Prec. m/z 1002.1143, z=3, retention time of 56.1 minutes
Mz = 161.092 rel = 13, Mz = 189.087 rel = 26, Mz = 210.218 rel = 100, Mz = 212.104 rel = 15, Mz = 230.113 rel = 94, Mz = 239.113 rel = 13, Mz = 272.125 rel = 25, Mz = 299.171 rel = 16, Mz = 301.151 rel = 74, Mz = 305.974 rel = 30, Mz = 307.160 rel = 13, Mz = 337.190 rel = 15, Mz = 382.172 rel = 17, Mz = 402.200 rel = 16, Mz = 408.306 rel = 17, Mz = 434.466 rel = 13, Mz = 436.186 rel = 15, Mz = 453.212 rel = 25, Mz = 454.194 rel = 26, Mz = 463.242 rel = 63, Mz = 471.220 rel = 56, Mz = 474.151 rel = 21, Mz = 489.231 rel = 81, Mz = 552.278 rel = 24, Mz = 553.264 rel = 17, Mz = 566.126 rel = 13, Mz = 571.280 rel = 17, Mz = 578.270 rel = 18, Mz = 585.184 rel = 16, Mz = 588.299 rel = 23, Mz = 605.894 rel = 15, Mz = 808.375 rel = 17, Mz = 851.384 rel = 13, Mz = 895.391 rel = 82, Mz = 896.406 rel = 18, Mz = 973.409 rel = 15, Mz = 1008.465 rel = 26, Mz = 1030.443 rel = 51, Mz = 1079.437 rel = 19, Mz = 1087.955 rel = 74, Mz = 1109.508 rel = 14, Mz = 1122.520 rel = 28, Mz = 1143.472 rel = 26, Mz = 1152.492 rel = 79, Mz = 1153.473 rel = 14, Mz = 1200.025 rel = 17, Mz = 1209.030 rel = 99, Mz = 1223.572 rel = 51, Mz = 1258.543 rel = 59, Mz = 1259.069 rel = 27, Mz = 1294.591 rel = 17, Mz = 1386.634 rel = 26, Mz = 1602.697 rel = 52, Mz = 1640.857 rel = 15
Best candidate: STTQAVIEN[Deamidated]NDEVSEYTNLSTEDC[Carbamidomethyl]RK
Assignment confidence: highly likely
Not ruled out: STTQAVIENN[Deamidated]DEVSEYTNLSTEDC[Carbamidomethyl]RK - less likely
Mods: deamidation on N9 and carbamidomethylation on C24 | Calculated monoisotopic mass: 3003.3251 Da | Intensity explained: 72% | Backbone bonds with an ion: 17 of 25 | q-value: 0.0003 | Source protein: DNA-(apurinic or apyrimidinic site) lyase (CD630_01910, Q18CT2) | Taxon: Clostridioides difficile | Order not fixed by the main ion series: S1-T2, T3-A5, D11-E12, S14-E15, T21-E22, C24-K26
Peak identities (top candidate): 161.09 a_2; 189.09 b_2; 212.10 int TQ-H2O; 230.11 int TQ; 272.13 b_3-H2O; 299.17 int QAV; 301.15 int TQA; 402.20 int TTQA; 463.24 y_3; 471.22 b_5-H2O; 489.23 b_5; 571.28 b_6-NH3; 578.27 y_4; 588.30 b_6; 808.38 y_6; 851.38 y_14^2; 895.39 y_7; 973.41 y_16^2; 1008.47 y_8; 1030.44 y_17^2; 1079.44 y_18-NH3^2; 1087.96 y_18^2; 1122.52 y_9; 1143.47 y_19-H2O^2; 1152.49 y_19^2; 1200.03 y_20-H2O^2; 1209.03 y_20^2; 1223.57 y_10; 1258.54 y_21^2; 1386.63 y_11; 1602.70 y_13

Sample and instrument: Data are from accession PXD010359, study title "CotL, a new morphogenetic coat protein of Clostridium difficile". organism=Clostridioides difficile 630. The sample: strain: 630; material: spores; extract: total spore proteins, urea 8 M. Proteolysis was carried out with trypsin. Acquisition: HCD on Q Exactive HF.